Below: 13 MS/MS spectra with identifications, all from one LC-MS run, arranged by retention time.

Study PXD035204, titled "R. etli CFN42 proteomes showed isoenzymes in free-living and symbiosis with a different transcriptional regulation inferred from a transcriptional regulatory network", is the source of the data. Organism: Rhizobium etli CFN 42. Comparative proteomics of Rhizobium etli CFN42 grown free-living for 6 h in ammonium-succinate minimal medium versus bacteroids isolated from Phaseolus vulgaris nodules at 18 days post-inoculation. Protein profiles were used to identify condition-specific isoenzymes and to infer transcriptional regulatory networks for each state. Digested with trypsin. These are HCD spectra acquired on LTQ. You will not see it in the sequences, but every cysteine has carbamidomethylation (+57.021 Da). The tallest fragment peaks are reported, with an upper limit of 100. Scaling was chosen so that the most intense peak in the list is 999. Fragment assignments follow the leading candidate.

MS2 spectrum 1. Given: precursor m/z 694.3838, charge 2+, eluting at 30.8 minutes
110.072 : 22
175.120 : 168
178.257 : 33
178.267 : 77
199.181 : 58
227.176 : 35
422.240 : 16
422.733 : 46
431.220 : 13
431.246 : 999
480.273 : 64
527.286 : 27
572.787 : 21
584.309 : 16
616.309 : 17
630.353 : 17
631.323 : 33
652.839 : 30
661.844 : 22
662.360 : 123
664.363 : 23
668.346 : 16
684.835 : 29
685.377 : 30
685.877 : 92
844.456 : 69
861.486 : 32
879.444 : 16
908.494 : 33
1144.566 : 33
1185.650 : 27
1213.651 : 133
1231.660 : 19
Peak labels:
175.12,y1 +R
480.27,y4 +PAH
861.49,y7 +PQR
431.25,y7(2+)
227.18,b2 +LI
527.29,b5 +AND
908.49,b8 +PQR
1213.65,b11 +PAH
844.46,y7-17
422.73,y7-17(2+)
1144.57,y10-17
572.79,y10-17(2+)
199.18,a2
1185.65,a11
685.38,prec-18(2+)
685.88,prec-17(2+)
110.07,immonium H
Candidate sequences: {"LIANDPQRPAHR": "90%"}
From protein: Probable transcriptional regulator protein, LacI family (RHE_PF00288, Q2JZ08)
Location: 317-328
Neutral mass: 1386.753 Da

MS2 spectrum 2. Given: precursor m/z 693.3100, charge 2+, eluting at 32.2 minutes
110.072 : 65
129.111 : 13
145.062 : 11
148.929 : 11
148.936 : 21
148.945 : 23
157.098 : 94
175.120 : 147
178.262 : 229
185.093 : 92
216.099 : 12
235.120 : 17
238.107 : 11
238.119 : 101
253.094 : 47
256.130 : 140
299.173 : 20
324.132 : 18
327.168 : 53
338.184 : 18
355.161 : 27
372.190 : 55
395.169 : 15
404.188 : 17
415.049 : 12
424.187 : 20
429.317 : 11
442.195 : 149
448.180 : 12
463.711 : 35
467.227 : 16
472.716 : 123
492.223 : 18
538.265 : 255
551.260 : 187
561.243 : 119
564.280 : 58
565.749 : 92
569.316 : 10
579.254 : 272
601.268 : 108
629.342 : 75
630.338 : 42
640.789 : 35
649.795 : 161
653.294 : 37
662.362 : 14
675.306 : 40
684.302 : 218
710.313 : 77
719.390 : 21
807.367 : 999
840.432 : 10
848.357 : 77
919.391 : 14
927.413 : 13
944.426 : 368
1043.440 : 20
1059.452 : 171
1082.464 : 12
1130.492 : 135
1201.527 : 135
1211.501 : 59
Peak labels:
175.12,y1 +R
467.23,y3 +YE
538.27,y4 +A
653.29,y5 +D
710.31,y6 +G
807.37,y7 +P
404.19,y7(2+)
944.43,y8 +H
472.72,y8(2+)
1059.45,y9 +D
1130.49,y10 +A
565.75,y10(2+)
1201.53,y11 +A
601.27,y11(2+)
649.80,y12(2+) +P
185.09,b2 +SP
256.13,b3 +A
327.17,b4 +A
442.20,b5 +D
579.25,b6 +H
848.36,b9 +PGD
919.39,b10 +A
1082.46,b11 +Y
1211.50,b12 +E
463.71,y8-18(2+)
640.79,y12-18(2+)
238.12,b3-18
424.19,b5-18
561.24,b6-18
157.10,a2
299.17,a4
551.26,a6
684.30,prec-18(2+)
235.12,internal-HP
253.09,internal-DH
324.13,internal-ADH
355.16,internal-PAAD
395.17,internal-AADH
492.22,internal-PAADH
110.07,immonium H
Candidate sequences: {"SPAADHPGDAYER": "99%"}
From protein: Probable 3-oxoacyl-(Acyl-carrier-protein) synthase II protein (RHE_CH02475, Q2K7D4)
Location: 123-135
Neutral mass: 1384.605 Da

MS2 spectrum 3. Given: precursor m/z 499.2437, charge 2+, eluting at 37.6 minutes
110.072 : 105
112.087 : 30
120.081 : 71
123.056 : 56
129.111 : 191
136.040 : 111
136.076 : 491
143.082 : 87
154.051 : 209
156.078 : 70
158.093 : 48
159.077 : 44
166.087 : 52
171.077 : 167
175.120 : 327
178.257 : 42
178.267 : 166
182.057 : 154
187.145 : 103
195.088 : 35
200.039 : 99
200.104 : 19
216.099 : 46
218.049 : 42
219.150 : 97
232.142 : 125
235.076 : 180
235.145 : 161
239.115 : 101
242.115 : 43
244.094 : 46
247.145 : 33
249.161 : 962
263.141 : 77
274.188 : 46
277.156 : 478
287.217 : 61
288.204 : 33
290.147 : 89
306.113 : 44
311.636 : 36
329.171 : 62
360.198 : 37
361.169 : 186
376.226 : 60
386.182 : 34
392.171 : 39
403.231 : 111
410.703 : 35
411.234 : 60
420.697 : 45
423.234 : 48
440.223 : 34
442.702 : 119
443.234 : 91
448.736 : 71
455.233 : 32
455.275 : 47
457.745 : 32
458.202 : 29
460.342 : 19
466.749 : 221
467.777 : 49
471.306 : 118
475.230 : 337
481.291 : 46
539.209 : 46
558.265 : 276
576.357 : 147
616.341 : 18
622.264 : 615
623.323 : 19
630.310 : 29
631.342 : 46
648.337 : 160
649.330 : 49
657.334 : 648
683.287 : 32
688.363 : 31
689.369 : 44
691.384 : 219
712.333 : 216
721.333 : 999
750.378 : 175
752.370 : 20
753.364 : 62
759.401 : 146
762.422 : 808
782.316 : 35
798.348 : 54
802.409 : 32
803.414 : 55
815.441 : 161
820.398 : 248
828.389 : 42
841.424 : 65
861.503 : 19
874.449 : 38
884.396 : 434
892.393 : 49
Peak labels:
175.12,y1 +R
232.14,y2 +G
475.23,y4 +NE
622.26,y5 +M[Oxidation]
311.64,y5(2+)
721.33,y6 +V
361.17,y6(2+)
884.40,y7 +Y
442.70,y7(2+)
277.16,b2 +IY
376.23,b3 +V
158.09,y1-17
458.20,y4-17
558.27,y5-64
657.33,y6-64
329.17,y6-64(2+)
820.40,y7-64
410.70,y7-64(2+)
249.16,a2
112.09,immonium R-17
136.08,immonium Y
Candidate sequences: {"IYVM[Oxidation]NEGR": "99%"}
From protein: Xylose ABC transporter, ATP-binding protein (gguA, Q2K5F6)
Location: 471-478
Neutral mass: 996.473 Da

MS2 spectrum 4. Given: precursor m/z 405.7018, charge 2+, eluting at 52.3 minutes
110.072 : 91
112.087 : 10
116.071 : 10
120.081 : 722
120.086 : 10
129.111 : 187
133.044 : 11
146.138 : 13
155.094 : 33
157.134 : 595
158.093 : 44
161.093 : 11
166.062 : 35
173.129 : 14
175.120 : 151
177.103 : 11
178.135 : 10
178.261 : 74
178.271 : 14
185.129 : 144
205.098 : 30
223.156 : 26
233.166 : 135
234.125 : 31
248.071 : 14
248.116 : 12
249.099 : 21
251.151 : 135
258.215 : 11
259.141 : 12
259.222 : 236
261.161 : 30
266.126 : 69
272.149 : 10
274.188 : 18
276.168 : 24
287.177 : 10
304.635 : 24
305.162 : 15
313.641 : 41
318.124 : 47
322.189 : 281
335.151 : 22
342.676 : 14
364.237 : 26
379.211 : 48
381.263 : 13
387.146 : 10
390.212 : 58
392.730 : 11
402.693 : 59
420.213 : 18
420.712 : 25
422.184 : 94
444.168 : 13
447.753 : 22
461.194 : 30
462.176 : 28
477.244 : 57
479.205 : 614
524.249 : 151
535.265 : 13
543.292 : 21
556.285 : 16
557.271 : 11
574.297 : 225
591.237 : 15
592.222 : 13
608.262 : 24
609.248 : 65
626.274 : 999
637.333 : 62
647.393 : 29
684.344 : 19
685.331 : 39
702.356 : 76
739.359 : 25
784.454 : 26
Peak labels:
175.12,y1 +R
335.15,y2 +C
422.18,y3 +S
479.21,y4 +G
626.27,y5 +F
313.64,y5(2+)
739.36,y6 +L
185.13,b2 +AL
158.09,y1-17
318.12,y2-17
461.19,y4-18
462.18,y4-17
608.26,y5-18
609.25,y5-17
304.64,y5-18(2+)
157.13,a2
177.10,internal-FG-28
205.10,internal-FG
248.07,internal-SC
112.09,immonium R-17
120.08,immonium F
133.04,immonium C(cam)
Candidate sequences: {"ALFGSCR": "99%"}
From protein: O-succinylhomoserine sulfhydrylase (metZ, Q2KCU5)
Location: 108-114
Neutral mass: 809.389 Da
Further peaks fit a co-eluting peptide: FLLHQPSGGTR/3 at m/z 404.89, with b2 261.16, y2 276.17, y4 390.21, y5 477.24, y6 574.30, y7 702.36

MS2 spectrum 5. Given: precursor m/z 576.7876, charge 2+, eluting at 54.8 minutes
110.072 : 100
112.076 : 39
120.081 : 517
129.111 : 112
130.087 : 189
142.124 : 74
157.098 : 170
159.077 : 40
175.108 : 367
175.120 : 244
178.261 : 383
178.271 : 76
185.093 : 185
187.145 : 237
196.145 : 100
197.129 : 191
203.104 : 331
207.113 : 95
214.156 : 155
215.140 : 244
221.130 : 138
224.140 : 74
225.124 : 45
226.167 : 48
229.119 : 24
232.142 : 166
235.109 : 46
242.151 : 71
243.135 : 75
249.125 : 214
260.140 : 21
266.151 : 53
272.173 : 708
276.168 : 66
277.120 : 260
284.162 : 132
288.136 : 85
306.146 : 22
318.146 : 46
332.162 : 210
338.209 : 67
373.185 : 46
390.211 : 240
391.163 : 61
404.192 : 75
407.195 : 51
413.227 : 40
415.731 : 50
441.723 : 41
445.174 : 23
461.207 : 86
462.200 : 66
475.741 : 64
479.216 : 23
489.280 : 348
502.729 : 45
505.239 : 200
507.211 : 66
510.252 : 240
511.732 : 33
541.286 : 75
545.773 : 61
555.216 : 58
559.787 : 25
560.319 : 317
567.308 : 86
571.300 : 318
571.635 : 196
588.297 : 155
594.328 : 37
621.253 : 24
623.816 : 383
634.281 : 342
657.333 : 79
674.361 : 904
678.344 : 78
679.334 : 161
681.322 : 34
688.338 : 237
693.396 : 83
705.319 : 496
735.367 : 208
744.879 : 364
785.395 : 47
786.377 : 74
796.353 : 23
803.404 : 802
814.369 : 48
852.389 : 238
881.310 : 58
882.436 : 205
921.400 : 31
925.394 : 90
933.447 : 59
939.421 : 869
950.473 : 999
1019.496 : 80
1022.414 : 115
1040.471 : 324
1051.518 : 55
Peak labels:
175.12,y1 +R
276.17,y2 +T
390.21,y3 +N
489.28,y4 +V
560.32,y5 +A
674.36,y6 +N
803.40,y7 +E
950.47,y8 +F
475.74,y8(2+)
1051.52,y9 +T
203.10,b2 +TT
479.22,b4 +FE
373.19,y3-17
657.33,y6-17
785.40,y7-18
786.38,y7-17
933.45,y8-17
185.09,b2-18
332.16,b3-18
461.21,b4-18
175.11,a2
391.16,internal-FEN
462.20,internal-FENA
120.08,immonium F
Candidate sequences: {"TTFENAVNTR": "99%"}
From protein: Hypothetical conserved protein (RHE_CH00103, Q2KE08)
Location: 165-174
Neutral mass: 1151.561 Da

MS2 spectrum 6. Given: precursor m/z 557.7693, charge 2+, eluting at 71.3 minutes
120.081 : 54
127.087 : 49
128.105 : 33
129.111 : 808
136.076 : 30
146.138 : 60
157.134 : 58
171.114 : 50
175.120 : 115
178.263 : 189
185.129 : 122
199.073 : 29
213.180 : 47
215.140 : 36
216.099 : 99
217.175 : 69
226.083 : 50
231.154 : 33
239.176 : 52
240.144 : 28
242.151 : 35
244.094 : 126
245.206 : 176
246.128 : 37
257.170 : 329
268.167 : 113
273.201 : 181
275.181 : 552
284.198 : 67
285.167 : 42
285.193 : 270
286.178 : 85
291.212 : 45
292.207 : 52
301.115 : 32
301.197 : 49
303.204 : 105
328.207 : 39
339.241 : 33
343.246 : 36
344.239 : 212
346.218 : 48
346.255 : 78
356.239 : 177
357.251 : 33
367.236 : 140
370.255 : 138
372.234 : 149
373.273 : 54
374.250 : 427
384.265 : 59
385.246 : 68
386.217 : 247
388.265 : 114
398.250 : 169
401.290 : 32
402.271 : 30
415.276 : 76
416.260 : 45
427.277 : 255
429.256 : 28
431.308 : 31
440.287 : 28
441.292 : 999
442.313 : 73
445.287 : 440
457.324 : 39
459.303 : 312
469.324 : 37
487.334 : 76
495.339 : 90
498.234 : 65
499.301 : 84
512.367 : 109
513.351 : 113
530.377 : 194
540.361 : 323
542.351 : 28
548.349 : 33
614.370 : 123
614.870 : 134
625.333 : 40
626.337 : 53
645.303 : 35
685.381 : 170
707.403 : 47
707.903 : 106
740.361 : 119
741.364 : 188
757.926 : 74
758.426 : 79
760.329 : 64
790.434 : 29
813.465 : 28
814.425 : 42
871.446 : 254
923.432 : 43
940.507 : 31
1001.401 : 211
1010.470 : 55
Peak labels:
175.12,y1 +R
386.22,y3 +PN
499.30,y4 +I
685.38,y5 +W
814.43,y6 +E
871.45,y7 +G
244.09,b2 +NE
301.12,b3 +G
226.08,b2-18
216.10,a2
Candidate sequences: {"NEGEWIPNR": "90%"}
From protein: 1,4-alpha-glucan branching enzyme GlgB 2 (glgB2, Q2JZ21)
Location: 426-434
Neutral mass: 1113.524 Da

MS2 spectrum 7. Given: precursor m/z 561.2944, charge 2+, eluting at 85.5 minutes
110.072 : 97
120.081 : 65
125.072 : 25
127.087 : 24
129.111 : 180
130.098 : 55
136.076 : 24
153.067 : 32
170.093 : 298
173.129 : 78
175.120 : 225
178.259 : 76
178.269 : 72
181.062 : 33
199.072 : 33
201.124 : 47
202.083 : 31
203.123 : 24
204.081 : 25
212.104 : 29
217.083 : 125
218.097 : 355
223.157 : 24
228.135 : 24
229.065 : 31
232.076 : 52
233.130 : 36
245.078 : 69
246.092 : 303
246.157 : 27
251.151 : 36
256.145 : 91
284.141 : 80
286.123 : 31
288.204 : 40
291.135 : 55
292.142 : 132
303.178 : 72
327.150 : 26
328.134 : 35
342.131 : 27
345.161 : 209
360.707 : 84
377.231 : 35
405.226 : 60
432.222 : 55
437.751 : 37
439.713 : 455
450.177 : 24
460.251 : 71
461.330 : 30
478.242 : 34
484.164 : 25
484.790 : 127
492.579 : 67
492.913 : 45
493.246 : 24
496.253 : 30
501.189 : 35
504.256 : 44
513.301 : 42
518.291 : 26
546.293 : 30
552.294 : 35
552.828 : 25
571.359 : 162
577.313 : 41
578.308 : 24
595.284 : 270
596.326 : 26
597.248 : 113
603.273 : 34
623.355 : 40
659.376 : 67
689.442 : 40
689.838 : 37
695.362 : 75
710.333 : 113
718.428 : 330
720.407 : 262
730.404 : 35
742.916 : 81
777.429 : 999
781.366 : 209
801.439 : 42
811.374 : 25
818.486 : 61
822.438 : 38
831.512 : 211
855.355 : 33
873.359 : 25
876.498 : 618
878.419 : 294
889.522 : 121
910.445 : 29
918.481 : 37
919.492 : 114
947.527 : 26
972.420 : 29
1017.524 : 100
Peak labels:
175.12,y1 +R
288.20,y2 +L
623.36,y5 +AYT
720.41,y6 +P
360.71,y6(2+)
777.43,y7 +G
876.50,y8 +V
246.09,b2 +NM
345.16,b3 +V
303.18,y5-18(2+)
229.07,b2-17
327.15,b3-18
328.13,b3-17
218.10,a2
552.29,prec-18(2+)
546.29,internal-PAYTL
136.08,immonium Y
Candidate sequences: {"NMVGPAYTLR": "99%"}
From protein: Hypothetical conserved protein (RHE_PC00045, Q2K191)
Location: 46-55
Neutral mass: 1120.574 Da
Further peaks fit a co-eluting peptide: DEPWYEQR/2 at m/z 561.75, with b2 245.08, b3 342.13, y3 432.22, y4 595.28, y5 781.37, y6 878.42

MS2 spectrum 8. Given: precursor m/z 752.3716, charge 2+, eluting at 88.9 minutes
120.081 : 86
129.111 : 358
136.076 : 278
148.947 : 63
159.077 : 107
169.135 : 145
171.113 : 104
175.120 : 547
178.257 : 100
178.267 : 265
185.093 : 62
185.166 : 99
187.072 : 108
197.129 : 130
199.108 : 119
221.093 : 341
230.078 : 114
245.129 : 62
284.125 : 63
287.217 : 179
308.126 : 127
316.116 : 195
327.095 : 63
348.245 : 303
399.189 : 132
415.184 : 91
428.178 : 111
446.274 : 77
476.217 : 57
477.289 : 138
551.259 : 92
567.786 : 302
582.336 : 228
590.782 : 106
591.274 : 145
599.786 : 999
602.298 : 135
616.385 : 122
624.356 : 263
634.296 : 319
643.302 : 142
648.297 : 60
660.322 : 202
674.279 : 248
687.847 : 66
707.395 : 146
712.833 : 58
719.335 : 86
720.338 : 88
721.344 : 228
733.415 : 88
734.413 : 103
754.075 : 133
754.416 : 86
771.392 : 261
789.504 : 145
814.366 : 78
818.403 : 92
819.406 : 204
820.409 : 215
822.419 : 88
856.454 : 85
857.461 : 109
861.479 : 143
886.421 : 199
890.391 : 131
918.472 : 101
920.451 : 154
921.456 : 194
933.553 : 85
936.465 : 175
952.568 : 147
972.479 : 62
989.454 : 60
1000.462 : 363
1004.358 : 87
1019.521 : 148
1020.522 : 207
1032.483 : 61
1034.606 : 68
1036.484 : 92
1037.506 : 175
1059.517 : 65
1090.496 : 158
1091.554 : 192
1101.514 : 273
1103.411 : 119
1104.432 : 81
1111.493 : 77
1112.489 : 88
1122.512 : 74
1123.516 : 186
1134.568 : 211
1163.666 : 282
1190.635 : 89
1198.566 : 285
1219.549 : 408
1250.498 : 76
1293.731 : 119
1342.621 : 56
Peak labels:
175.12,y1 +R
648.30,y6
719.34,y7 +A
818.40,y8 +V
187.07,b2 +DA
316.12,b3 +E
415.18,b4 +V
159.08,a2
Candidate sequences: {"DAEVATVVATGEGER": "90%"}
From protein: 3-hydroxyisobutyryl-CoA hydrolase (RHE_CH00571, Q2KCP7)
Location: 46-60
Neutral mass: 1502.729 Da

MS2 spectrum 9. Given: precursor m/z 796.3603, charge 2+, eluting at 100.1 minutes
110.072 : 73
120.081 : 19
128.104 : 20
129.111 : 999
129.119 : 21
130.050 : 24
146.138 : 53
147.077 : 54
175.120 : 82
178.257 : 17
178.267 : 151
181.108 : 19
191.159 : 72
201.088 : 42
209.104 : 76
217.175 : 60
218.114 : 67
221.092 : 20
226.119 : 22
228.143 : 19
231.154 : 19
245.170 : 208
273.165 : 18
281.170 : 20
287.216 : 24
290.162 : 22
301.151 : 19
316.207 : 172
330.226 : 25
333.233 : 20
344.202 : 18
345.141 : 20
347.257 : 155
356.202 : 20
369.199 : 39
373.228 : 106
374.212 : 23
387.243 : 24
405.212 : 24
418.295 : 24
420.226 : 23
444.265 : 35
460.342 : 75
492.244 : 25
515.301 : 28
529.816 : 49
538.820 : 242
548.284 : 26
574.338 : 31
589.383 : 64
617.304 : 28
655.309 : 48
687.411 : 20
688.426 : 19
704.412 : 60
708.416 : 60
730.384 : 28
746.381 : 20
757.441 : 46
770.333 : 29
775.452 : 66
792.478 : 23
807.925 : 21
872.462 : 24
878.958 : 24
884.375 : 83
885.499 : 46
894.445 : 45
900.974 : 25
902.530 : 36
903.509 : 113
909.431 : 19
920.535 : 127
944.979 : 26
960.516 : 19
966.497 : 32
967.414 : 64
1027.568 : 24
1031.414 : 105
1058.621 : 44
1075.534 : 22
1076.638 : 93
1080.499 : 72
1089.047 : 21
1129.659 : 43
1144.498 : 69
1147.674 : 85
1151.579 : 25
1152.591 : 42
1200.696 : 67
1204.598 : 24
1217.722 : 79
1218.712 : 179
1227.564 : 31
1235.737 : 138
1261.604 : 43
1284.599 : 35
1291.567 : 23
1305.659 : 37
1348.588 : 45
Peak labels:
175.12,y1 +R
405.21,y3 +TE
492.24,y4 +S
655.31,y5 +Y
770.33,y6 +D
884.38,y7 +N
1031.41,y8 +M[Oxidation]
1144.50,y9 +L
1291.57,y10 +F
1348.59,y11 +G
301.15,b4
967.41,y8-64
1080.50,y9-64
1227.56,y10-64
1284.60,y11-64
226.12,b3-18
120.08,immonium F
Candidate sequences: {"GSVGFLM[Oxidation]NDYSTER": "90%"}
From protein: NAD kinase (nadK, Q2K9N6)
Location: 69-82
Neutral mass: 1590.706 Da

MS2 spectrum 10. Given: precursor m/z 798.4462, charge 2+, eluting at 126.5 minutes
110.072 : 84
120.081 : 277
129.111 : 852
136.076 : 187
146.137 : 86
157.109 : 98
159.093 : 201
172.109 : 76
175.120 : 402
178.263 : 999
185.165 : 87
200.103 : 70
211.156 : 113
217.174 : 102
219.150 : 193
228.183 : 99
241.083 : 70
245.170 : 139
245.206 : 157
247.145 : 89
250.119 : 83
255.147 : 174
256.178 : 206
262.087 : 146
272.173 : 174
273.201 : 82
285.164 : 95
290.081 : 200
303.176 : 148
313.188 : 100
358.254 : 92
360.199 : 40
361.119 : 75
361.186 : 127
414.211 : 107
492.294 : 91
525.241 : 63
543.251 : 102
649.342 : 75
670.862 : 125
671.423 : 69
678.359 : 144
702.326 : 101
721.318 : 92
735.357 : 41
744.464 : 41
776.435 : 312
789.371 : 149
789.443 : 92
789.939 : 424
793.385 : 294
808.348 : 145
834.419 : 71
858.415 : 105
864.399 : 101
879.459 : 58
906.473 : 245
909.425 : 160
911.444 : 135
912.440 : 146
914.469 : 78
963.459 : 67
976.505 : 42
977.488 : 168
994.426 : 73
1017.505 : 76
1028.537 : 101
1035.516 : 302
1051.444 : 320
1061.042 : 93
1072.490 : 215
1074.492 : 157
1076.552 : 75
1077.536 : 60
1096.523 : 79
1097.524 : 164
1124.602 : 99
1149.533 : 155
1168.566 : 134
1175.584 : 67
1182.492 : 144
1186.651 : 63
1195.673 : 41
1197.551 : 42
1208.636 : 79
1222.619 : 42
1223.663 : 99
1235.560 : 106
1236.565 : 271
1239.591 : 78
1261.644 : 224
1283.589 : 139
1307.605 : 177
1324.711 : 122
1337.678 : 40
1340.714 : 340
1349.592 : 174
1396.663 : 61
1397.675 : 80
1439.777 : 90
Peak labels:
175.12,y1 +R
272.17,y2 +P
976.51,y8
1186.65,y10 +PL
1340.71,y12 +PG
670.86,y12(2+)
1439.78,y13 +V
256.18,b2 +RV
1124.60,b10
1223.66,b11 +V
1324.71,b12 +T
157.11,y1-18
255.15,y2-17
228.18,a2
1195.67,a11
789.44,prec-18(2+)
789.94,prec-17(2+)
120.08,immonium F
159.09,immonium W
Candidate sequences: {"RVPGPLFGWNVTPR": "99%"}
From protein: Hypothetical conserved protein (RHE_CH01396, Q2KAD7)
Location: 243-256
Neutral mass: 1594.878 Da
Further peaks fit a co-eluting peptide: QALDAGQFDAAFGGAR/2 at m/z 797.89, with b2 200.10, y3 303.18, b3 313.19, y4 360.20, y7 649.34, y9 911.44, y11 1096.52

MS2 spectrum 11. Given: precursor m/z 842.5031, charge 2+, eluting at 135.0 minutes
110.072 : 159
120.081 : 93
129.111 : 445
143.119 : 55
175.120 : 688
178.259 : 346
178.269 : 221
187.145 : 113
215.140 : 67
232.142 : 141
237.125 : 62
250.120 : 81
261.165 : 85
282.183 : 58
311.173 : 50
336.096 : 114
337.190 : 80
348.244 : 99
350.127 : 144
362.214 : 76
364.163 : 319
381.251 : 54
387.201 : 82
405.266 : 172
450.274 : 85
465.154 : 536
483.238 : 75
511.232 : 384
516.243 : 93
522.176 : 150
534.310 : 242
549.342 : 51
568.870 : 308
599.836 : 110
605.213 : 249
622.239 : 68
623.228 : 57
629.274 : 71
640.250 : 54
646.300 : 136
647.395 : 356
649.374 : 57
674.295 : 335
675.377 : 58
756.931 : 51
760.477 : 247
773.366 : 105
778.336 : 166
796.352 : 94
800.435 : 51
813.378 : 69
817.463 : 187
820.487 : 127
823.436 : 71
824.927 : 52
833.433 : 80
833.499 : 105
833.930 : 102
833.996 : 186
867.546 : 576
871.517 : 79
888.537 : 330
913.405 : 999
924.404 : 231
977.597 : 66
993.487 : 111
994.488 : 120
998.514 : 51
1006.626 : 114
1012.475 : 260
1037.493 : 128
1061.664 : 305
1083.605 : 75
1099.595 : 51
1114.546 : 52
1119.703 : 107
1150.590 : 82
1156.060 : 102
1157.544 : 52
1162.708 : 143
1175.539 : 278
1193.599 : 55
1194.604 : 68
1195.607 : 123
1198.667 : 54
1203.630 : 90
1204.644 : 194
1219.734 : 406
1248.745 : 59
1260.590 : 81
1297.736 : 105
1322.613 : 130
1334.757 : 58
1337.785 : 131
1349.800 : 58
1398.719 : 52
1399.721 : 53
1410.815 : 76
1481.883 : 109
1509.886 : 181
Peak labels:
175.12,y1 +R
867.55,y8
568.87,y10(2+) +LR
817.46,b7
1099.60,b10 +PGQ
1198.67,b11 +V
599.84,b11(2+)
1297.74,b12 +V
649.37,b12(2+)
1410.82,b13 +L
1509.89,b14 +V
1006.63,y9-17
1119.70,y10-17
1248.75,y11-17
1349.80,y12-17
800.44,b7-17
1481.88,a14
833.50,prec-18(2+)
834.00,prec-17(2+)
120.08,immonium F
Candidate sequences: {"FGLTELRPGQVVLVR": "99%"}
From protein: Cold shock protein (cspA3, Q2K913)
Location: 153-167
Neutral mass: 1682.992 Da

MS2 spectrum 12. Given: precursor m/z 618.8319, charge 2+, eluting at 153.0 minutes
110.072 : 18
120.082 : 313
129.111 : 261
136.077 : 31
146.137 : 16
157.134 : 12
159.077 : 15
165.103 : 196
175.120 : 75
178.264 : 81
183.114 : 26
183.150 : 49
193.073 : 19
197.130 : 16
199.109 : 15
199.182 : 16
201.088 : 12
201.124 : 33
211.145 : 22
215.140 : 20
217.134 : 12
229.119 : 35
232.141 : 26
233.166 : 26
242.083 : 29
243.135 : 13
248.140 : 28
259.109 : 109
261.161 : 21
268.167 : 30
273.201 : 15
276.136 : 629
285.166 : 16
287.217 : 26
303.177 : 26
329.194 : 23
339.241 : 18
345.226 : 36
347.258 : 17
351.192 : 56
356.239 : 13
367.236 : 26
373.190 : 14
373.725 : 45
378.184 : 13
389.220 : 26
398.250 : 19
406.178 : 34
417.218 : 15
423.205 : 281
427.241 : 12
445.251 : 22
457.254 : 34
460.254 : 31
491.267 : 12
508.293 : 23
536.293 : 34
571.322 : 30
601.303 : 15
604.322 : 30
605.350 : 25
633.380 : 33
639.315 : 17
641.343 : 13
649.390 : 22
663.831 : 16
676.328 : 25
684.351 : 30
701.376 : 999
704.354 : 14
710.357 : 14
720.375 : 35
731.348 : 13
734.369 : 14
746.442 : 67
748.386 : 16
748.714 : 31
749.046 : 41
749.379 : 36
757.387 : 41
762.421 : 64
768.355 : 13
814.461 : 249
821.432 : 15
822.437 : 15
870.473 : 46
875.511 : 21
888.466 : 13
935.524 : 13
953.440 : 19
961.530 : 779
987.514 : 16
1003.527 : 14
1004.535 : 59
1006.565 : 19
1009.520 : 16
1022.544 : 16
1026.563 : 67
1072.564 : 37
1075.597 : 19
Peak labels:
175.12,y1 +R
329.19,y3 +GP
457.25,y5 +GA
604.32,y6 +F
701.38,y7 +P
351.19,y7(2+)
814.46,y8 +L
961.53,y9 +F
276.14,b2 +FQ
423.21,b3 +F
536.29,b4 +L
684.35,y7-17
1072.56,y10-17
259.11,b2-17
406.18,b3-17
248.14,a2
508.29,a4
183.15,internal-LP-28
211.15,internal-LP
233.17,internal-FL-28
261.16,internal-FL
373.19,internal-PFGA
389.22,internal-QFL
120.08,immonium F
Candidate sequences: {"FQFLPFGAGPR": "99%"}
From protein: Probable cytochrome p450 protein (RHE_CH00051, Q2KE52)
Location: 400-410
Neutral mass: 1235.649 Da

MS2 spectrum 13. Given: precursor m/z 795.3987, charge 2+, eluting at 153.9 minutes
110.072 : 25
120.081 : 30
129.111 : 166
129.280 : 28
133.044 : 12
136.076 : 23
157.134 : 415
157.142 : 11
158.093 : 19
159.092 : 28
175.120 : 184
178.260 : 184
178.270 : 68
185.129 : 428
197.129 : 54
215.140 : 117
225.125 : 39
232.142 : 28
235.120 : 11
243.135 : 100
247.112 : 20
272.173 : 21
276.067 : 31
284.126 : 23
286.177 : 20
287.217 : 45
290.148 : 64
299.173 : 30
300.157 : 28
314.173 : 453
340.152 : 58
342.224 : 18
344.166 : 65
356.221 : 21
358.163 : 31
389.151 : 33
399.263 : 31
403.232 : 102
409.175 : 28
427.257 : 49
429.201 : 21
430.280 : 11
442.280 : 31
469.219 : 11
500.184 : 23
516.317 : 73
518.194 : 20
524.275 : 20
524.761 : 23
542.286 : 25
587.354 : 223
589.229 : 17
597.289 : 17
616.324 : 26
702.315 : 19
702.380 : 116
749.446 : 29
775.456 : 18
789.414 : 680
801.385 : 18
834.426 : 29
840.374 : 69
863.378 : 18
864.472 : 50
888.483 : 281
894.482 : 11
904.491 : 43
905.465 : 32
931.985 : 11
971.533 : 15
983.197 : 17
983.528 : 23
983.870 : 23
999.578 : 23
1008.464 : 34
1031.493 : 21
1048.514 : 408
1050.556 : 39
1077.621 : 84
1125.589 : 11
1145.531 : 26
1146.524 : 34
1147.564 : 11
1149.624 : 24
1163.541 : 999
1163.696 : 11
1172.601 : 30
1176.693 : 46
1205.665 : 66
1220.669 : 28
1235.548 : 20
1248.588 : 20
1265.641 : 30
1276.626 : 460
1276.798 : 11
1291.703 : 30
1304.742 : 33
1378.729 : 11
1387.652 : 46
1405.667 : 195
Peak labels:
175.12,y1 +R
290.15,y2 +D
403.23,y3 +L
516.32,y4 +L
587.35,y5 +A
702.38,y6 +D
789.41,y7 +S
888.48,y8 +V
1048.51,y9 +C
524.76,y9(2+)
1163.54,y10 +D
1276.63,y11 +I
1405.67,y12 +E
185.13,b2 +AL
314.17,b3 +E
427.26,b4 +I
542.29,b5 +D
702.32,b6 +C
801.39,b7 +V
158.09,y1-17
1031.49,y9-17
1145.53,y10-18
1146.52,y10-17
1387.65,y12-18
524.28,b5-18
157.13,a2
286.18,a3
399.26,a4
215.14,internal-LE-28
225.13,internal-LE-18
243.14,internal-LE
276.07,internal-DC
300.16,internal-DAL
340.15,internal-EID-18
356.22,internal-LEI
358.16,internal-EID
389.15,internal-IDC
518.19,internal-EIDC
133.04,immonium C(cam)
Candidate sequences: {"ALEIDCVSDALLDR": "99%"}
From protein: Ferredoxin protein (RHE_PD00214, Q8KLB0)
Location: 62-75
Neutral mass: 1588.783 Da